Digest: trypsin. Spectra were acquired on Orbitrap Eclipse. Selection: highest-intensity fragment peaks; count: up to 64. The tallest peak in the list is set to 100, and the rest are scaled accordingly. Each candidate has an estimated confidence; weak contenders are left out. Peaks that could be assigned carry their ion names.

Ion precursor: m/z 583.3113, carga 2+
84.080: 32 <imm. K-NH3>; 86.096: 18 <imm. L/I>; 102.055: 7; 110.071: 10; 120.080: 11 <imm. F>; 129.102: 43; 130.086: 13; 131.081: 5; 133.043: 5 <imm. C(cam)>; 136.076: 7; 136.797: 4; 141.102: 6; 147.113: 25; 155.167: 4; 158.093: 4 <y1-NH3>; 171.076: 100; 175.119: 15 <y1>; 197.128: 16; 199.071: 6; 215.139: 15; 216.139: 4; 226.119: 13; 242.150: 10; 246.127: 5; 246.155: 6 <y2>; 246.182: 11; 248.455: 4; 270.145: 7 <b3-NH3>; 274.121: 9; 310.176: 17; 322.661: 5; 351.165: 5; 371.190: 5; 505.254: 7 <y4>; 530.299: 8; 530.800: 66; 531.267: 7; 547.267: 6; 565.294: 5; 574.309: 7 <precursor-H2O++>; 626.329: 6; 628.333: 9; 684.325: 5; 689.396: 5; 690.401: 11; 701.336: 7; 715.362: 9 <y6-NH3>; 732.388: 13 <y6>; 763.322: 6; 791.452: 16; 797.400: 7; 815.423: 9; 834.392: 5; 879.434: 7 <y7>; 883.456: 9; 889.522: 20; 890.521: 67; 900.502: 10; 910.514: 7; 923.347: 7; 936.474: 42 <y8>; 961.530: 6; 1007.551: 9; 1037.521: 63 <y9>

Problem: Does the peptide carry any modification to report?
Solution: Yes. The peptide carries the following: carbamidomethylation on C7.

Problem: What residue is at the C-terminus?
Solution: Arginine, R.

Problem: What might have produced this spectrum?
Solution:
1. KTGFNLC[Carbamidomethyl]VAR (confidence 99%)

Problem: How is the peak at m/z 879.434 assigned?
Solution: At m/z 879.434 the ion is y7, which denotes the last 7 residues (FNLCVAR), charge 1+.

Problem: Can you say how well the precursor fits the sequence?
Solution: m/z calculated: 583.3110. Resulting error: +0.6 ppm.

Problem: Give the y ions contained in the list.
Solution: y1, y2, y4, y6, y7, y8 and y9.

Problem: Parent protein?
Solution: Cysteine repeat modular protein B (TGRH88_015880, A0A7J6KC99), residues 638 to 647.